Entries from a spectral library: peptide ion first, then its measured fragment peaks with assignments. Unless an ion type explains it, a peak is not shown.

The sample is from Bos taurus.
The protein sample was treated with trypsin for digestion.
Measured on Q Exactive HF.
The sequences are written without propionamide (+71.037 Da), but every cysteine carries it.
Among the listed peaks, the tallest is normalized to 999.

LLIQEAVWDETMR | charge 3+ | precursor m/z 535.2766
```
158.092   179 "y1-NH3"
159.092   999 "imm. W"
175.119   224 "y1"
199.180   261 "a2"
227.175   238 "b2"
242.150   178 "int. IQ"
258.108   84 "int. QE"
302.112   94 "int. WD"
306.161   95 "y2"
329.146   178 "int. QEA"
355.234   55 "int. LIQ"
371.191   96 "int. IQE"
407.206   337 "y3"
410.666   183 "y6-NH3^2"
442.230   112 "int. IQEA"
484.274   58 "int. LIQE"
518.236   125 "y4-H2O"
597.360   178 "b5"
640.405   61 "a6"
651.275   824 "y5"
668.400   144 "b6"
819.350   53 "y6-H2O"
837.354   678 "y6"
936.419   100 "y7"
1136.502   50 "y9"
```
Match confidence: confident, 99%

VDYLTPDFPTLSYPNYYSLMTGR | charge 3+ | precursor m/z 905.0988
```
187.108   27 "a2"
199.108   45 "int. TP"
201.123   30 "int. LS"
212.103   149 "int. PN"
213.087   92 "int. PD"
215.103   52 "b2"
215.139   43 "int. LT"
232.140   43 "y2"
249.159   47 "int. YL-CO"
251.103   27 "int. SY"
277.154   41 "int. YL"
279.097   46 "int. DY"
294.182   45 "int. LTP-H2O"
312.192   30 "int. LTP"
332.161   27 "int. SLM"
333.189   67 "y3"
360.153   90 "b3-H2O"
375.167   80 "int. YPN"
378.164   178 "b3"
392.183   36 "int. DYL"
399.221   42 "int. PTLS"
433.208   33 "int. SLMT"
461.201   58 "int. TPDF"
463.257   34 "a4"
464.228   89 "y4"
491.249   48 "b4"
558.255   41 "int. PDFPT"
574.289   110 "b5-H2O"
577.312   83 "y5"
601.287   161 "y10^2"
664.344   242 "y6"
671.341   48 "b6-H2O"
682.820   38 "y11^2"
827.407   250 "y7"
881.922   30 "y15^2"
882.423   46 "y15^2 isotope"
933.429   46 "b8-H2O"
951.440   67 "b8"
990.470   153 "y8"
1104.513   146 "y9"
1183.557   27 "y10-H2O"
1184.545   65 "y10-NH3"
1201.566   999 "y10"
1331.645   27 "b12-H2O"
1364.632   123 "y11"
1451.660   178 "y12"
1665.785   25 "y14"
```
Match confidence: confident, 99%